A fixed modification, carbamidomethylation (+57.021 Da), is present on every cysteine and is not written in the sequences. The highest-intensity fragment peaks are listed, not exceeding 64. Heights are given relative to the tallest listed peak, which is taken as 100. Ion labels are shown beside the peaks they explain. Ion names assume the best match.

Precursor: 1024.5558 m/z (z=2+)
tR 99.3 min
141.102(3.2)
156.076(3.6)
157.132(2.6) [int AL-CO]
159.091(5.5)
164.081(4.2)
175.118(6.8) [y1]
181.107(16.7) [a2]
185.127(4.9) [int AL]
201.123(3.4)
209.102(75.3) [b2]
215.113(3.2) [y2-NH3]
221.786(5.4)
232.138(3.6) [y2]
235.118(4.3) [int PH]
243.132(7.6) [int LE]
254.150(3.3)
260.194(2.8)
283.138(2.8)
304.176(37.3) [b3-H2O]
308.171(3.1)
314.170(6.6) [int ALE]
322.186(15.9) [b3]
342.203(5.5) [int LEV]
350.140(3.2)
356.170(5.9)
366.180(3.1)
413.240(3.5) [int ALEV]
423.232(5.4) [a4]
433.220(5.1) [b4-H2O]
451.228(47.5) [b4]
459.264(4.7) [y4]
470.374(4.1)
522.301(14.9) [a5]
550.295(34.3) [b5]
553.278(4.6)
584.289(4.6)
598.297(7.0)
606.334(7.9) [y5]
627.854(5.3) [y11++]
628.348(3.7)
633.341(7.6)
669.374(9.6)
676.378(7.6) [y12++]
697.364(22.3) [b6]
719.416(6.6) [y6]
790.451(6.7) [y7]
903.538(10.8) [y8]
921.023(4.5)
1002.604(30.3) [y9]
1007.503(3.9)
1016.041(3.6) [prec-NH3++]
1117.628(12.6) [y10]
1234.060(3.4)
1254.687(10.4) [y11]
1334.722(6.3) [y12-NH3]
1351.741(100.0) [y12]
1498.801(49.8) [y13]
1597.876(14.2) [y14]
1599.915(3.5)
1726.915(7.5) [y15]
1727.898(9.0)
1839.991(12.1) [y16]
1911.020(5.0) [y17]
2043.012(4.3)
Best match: HALEVFPHDVLALFNLGR, 0.99
Mods: none | Molecular formula: C96H146N26O24 | Precursor error: -1.6 ppm | Matched intensity: 84% | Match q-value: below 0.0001 | From protein: Uncharacterized protein (NITMOv2_3620, A0A0K2GHC3)

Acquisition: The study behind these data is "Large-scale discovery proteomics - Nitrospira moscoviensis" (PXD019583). Taxon: Nitrospira moscoviensis. Proteins were cut into peptides with trypsin. MS used: Q Exactive.